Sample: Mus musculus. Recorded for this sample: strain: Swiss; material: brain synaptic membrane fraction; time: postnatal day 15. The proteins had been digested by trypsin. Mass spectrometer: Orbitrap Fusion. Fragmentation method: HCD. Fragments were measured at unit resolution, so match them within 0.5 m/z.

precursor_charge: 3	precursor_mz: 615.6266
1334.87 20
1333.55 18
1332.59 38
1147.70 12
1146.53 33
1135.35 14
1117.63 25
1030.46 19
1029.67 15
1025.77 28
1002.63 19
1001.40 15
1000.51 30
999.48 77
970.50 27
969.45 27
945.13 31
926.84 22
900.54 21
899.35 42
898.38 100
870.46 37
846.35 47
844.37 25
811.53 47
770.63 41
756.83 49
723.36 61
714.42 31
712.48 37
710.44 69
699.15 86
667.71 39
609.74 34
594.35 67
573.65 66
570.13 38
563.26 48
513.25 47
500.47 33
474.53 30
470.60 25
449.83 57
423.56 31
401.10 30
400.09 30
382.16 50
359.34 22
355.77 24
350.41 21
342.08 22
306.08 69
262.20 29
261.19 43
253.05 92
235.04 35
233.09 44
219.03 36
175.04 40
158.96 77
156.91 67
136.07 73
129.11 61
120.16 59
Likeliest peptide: HDFIGEFTSTFKEMR
Confidence: 99%
Calculated mass: 1843.8563 Da
Precursor mass error: +0.9 ppm
Bond coverage: 11 of 14
Protein's organism: Mus musculus
Neutral mass: 1843.858 Da
Residues the ladder does not order: H1-D2, G5-E6, K12-E13
Peaks accounted for: 898.38 y7, 253.05 b2, 699.15 b6, 999.48 y8, 710.44 y5, 306.08 y2, 573.65 y9 2+, 723.36 y12 2+, 120.16 imm(F), 449.83 y7 2+, 563.26 y4, 513.25 b4, 846.35 b7, 811.53 y6, 899.35 y7 isotope, 770.63 b13 2+, 175.04 y1, 1332.59 y11, 570.13 y14 3+ or b5, 235.04 b2-H2O, 609.74 precursor-H2O 3+, 1146.53 y9, 500.47 y8 2+, 423.56 b7 2+, 400.09 b3, 1000.51 y8 isotope, 474.53 b8 2+, 355.77 y5 2+, 350.41 b6 2+, 1333.55 y11 isotope, 1135.35 b10, 1147.70 y9 isotope